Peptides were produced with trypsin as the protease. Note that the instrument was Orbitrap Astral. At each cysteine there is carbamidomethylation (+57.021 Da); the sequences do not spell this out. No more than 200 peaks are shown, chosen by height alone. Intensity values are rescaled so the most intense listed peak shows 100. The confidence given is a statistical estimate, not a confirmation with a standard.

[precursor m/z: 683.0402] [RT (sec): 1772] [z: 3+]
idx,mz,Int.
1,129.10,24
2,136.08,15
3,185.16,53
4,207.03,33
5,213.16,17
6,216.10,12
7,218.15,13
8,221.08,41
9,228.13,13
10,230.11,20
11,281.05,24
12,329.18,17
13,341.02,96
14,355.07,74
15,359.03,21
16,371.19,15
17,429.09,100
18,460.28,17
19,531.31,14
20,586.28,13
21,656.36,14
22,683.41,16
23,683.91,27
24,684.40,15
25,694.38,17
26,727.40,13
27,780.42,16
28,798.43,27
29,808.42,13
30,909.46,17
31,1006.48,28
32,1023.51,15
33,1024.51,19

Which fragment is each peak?
218.15 = y2; 460.28 = y4; 531.31 = y5; 694.38 = y6; 808.42 = y7; 909.46 = y8; 1023.51 = y9; 213.16 = b2; 656.36 = b6; 727.40 = b7; 798.43 = b8; 129.10 = y1-H2O; 329.18 = y3-H2O; 1006.48 = y9-NH3; 780.42 = b8-H2O; 185.16 = a2; 371.19 = int DAAL; 136.08 = immonium Y

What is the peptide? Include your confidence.
VLTQVDAALINTNYALEAK, very high, 99%

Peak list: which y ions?
y2, y4, y5, y6, y7, y8 and y9.

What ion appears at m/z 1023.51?
m/z 1023.51 is assigned as y9, that is, the last 9 residues (NTNYALEAK), charge 1+.